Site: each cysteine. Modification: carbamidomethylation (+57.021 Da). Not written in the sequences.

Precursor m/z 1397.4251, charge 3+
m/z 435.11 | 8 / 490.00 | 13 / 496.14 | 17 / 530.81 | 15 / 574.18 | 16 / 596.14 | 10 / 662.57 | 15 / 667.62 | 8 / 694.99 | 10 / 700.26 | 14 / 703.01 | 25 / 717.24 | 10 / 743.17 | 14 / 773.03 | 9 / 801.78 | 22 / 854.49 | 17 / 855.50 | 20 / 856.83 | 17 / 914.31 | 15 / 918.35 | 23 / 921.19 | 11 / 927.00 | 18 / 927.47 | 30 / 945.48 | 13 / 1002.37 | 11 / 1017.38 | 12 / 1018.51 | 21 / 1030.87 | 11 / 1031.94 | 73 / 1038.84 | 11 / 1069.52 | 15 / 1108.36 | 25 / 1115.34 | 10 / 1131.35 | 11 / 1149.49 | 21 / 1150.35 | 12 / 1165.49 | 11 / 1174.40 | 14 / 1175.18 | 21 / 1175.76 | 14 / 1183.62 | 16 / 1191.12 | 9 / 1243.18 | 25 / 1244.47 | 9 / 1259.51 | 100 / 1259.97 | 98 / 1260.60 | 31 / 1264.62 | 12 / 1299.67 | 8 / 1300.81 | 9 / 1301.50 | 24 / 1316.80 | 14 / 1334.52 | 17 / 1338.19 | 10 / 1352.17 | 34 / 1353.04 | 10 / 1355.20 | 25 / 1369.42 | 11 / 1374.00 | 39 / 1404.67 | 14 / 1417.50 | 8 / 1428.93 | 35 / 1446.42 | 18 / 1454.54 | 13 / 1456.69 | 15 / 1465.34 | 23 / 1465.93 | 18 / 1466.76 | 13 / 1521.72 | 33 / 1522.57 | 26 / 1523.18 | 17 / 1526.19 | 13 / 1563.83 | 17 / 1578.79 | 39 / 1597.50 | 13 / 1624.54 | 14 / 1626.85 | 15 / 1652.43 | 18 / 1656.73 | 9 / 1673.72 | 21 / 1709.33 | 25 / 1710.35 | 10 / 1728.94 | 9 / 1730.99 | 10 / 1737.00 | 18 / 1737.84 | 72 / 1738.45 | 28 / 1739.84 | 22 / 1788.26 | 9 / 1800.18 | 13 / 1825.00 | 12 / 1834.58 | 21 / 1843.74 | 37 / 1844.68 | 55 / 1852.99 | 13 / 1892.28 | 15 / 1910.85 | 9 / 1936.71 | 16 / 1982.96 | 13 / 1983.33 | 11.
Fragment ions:
574.18 → y5
1149.49 → y10
667.62 → y12 2+ +AI
1404.67 → y13 +A
703.01 → y13 2+
1852.99 → y17
927.00 → y17 2+
1031.94 → y19 2+ +PI
1259.51 → y24 2+
1352.17 → y26 2+ +AL
1578.79 → y31 2+
1709.33 → y33 2+ +NF
1737.84 → y34 2+ +G
1843.74 → y36 2+ +NV
717.24 → b6
1428.93 → b28 2+
1825.00 → b18-H2O
1800.18 → b35-H2O 2+
1018.51 → b9-NH3 or y9-H2O
1521.72 → y30 2+ or b30 2+
1150.35 → y10 isotope
First choice: QVYLNVGNFLLGVAALGLDAVPIEGFDAAILDAEFGLKEK
Reliability: 90%
Lower-ranked matches: nothing close
PTMs: none
Calculated mass: 4189.2351 Da
Error: +4.4 ppm
Matched intensity: 32%
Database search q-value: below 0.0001

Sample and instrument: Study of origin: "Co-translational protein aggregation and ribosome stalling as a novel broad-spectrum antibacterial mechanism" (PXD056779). Sample organism: Escherichia coli. The sample: material: cells. The sample was digested using trypsin. Data acquired on LTQ Orbitrap Elite. Fragments were measured at unit resolution, so match them within 0.5 m/z.